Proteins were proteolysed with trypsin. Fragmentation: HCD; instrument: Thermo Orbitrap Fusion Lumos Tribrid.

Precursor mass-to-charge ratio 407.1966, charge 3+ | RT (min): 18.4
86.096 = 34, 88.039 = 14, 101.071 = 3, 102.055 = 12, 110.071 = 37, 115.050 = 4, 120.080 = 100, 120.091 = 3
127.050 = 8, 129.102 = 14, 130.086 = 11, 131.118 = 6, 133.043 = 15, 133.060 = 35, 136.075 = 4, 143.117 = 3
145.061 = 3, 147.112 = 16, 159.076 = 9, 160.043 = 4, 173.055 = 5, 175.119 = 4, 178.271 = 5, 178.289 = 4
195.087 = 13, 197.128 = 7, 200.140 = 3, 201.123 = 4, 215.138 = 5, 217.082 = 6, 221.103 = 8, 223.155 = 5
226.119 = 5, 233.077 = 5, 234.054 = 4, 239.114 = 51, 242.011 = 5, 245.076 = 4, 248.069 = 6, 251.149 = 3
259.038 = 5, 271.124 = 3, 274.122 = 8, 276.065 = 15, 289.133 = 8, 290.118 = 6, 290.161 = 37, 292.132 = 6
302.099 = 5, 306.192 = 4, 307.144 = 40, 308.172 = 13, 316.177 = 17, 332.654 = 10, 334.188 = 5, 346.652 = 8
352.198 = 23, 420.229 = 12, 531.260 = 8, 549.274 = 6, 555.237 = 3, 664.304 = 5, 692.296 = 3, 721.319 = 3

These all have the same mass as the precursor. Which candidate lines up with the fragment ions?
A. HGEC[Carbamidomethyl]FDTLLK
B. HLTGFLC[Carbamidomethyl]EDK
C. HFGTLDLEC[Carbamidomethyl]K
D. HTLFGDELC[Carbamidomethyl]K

Selected: D, HTLFGDELC[Carbamidomethyl]K. Matching the b and y ions to the spectrum gives 2 for A, 5 for B, 5 for C and 9 for D.

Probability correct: 99%
Marked peaks: Imm-L/I = 86.096, Imm-D = 88.039, Imm-E = 102.055, Imm-H = 110.071, Imm-F = 120.080, y1-H2O = 129.102, y1-NH3 = 130.086, Imm-C(cam) = 133.043, int. GD-CO = 145.061, y1 = 147.112, int. GD = 173.055, int. TL-H2O = 197.128, int. TL = 215.138, int. DE-CO = 217.082, b2-H2O = 221.103, b2 = 239.114, int. DE = 245.076, int. LC[Carbamidomethyl] = 274.122, y2-H2O = 289.133, y2-NH3 = 290.118, int. GDE = 302.099, y2 = 307.144, y5^2 = 332.654, b3-H2O = 334.188, b3 = 352.198, y3 = 420.229, y4-H2O = 531.260, y4 = 549.274, y5 = 664.304, y6 = 721.319